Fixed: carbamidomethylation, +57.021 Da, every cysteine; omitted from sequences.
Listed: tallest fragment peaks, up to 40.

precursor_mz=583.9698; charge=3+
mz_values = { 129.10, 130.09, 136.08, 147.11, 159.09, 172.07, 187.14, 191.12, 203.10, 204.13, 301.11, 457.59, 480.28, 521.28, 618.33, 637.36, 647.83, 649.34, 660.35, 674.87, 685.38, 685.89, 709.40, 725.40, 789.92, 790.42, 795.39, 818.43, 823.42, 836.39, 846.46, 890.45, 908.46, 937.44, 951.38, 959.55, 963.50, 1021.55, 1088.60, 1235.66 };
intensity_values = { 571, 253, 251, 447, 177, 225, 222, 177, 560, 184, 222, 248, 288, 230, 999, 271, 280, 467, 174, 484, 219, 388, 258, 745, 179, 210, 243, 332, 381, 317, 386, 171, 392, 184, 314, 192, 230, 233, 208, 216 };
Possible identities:
  NGETLFELHRTTFGK (high, 99%)
Mods: none
Explained intensity: 54%
Protein: Serine protease FAM111A (FAM111A, Q96PZ2)
Protein's organism: Homo sapiens
Observed mass: 1748.888 Da
Order not fixed by the main ion series: F6-E7, R10-F13
Assigned peaks:
129.10 → y1-H2O
130.09 → y1-NH3
147.11 → y1
172.07 → b2
203.10 → int. TT
204.13 → y2
301.11 → b3
480.28 → y8(2+)
618.33 → y10(2+)
674.87 → y11(2+)
709.40 → y6
725.40 → y12(2+)
789.92 → y13(2+)
790.42 → y13(2+) isotope
818.43 → y14(2+)
846.46 → y7
959.55 → y8
1235.66 → y10

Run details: The sample under study is from Homo sapiens. Experimental condition: strain: U2OS; treatment: hydroxyurea; time: 2 h; extract: His10-SUMO-2 conjugate purification (denaturing). Digest: trypsin. Fragmentation method: HCD.